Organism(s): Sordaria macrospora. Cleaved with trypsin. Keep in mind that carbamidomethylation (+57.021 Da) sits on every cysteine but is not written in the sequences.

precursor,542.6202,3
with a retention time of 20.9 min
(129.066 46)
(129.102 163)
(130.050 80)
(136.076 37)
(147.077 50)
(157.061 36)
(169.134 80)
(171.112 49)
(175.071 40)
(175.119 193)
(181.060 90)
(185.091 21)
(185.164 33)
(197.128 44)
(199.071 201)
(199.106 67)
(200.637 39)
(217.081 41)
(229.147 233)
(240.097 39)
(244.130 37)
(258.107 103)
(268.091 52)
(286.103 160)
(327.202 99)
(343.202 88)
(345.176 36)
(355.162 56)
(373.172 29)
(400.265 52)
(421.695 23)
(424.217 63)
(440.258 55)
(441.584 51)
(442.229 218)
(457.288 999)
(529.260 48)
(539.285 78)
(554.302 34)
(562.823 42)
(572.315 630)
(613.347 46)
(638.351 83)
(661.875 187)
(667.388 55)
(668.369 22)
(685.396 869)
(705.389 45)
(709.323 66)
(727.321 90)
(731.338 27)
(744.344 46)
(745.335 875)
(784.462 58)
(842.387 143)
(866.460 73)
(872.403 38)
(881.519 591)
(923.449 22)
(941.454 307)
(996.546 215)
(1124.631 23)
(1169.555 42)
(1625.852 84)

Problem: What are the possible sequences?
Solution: [Acetyl]-SSSPTKDPVLDGPKR
Assignment confidence: near certain, 99%
Could also be: none

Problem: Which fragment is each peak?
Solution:
ion	m/z
y4	457.29
b7	745.34
y6	685.40
y5	572.32
y8	881.52
b9	941.45
y4++	229.15
PTKD internal	442.23
y9	996.55
b2-H2O	199.07
y1	175.12
y12++	661.88
b3-H2O	286.10
b8	842.39
PTK internal	327.20
b7-H2O	727.32
y6++	343.20
p	1625.85
PTKDPV internal	638.35
b1	130.05
PV-CO internal	169.13
PT internal	199.11
y7	784.46
y6-H2O	667.39
y4-NH3	440.26
y3	400.27
y12+++	441.58
SS-CO internal	147.08
PT-CO internal	171.11
y11++	613.35
y13++	705.39
PV internal	197.13
b11	1169.56
y10++	562.82
b2	217.08
SS internal	175.07
y3++	200.64
KD internal	244.13
SS-H2O internal	157.06
TKD internal	345.18
y5-H2O	554.30
b7++	373.17
y10	1124.63
b8++	421.70
b9-H2O	923.45
y6-NH3	668.37
SP internal	185.09